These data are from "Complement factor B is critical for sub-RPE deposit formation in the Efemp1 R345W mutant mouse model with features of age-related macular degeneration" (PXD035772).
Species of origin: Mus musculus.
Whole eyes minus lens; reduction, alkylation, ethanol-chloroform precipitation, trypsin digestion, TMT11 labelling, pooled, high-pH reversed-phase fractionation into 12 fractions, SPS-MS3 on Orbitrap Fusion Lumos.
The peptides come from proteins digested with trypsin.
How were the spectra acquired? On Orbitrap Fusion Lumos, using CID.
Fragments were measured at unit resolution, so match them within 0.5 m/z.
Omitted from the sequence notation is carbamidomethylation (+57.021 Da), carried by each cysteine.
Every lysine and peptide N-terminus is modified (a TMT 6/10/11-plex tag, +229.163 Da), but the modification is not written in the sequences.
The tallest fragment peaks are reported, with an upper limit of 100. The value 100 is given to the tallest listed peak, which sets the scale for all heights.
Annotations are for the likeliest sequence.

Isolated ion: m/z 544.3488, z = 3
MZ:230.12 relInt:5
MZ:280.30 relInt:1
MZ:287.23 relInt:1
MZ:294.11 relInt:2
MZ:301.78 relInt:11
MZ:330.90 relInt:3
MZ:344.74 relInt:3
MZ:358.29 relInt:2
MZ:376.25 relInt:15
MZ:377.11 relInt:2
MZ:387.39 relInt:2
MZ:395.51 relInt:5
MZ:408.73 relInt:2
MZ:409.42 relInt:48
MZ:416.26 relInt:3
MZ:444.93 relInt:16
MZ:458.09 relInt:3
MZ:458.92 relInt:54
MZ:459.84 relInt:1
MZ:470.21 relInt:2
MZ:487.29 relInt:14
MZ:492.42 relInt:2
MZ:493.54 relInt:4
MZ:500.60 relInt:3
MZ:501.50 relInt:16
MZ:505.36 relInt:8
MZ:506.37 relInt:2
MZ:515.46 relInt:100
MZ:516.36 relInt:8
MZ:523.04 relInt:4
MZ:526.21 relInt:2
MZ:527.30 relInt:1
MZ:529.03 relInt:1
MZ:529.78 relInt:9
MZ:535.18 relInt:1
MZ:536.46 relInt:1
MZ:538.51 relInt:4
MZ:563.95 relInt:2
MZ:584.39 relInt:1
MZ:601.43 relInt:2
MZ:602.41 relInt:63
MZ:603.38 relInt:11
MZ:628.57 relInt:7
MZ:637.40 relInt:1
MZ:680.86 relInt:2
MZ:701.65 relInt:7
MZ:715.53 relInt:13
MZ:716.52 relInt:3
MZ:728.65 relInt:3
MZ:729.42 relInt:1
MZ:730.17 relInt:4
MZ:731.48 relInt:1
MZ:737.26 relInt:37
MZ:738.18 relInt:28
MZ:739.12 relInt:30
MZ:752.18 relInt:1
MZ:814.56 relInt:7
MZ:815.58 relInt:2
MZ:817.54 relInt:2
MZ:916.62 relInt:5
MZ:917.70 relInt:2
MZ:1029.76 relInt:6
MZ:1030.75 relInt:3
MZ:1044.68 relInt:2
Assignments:
y1	376.25
y2	505.36
y3	602.41
y3^2	301.78
y4	715.53
y5	814.56
y7	1044.68
y7^2	523.04
b2^2	344.74
b3^2	409.42
b4	916.62
b4^2	458.92
b5	1029.76
b5^2	515.46
b6^2	563.95
b7^2	628.57
y2-18	487.29
y1 13C	377.11
y3 13C	603.38
y4 13C	716.52
y5 13C	815.58
b4 13C	917.70
b5 13C	1030.75
Best hit: KTEVLPEK, confident
Chemical formula: C66[13C]12H134N13[15N]3O20
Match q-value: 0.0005
From protein: Titin (Ttn, A2ASS6)
Taxon: Mus musculus
Order taken from the database: none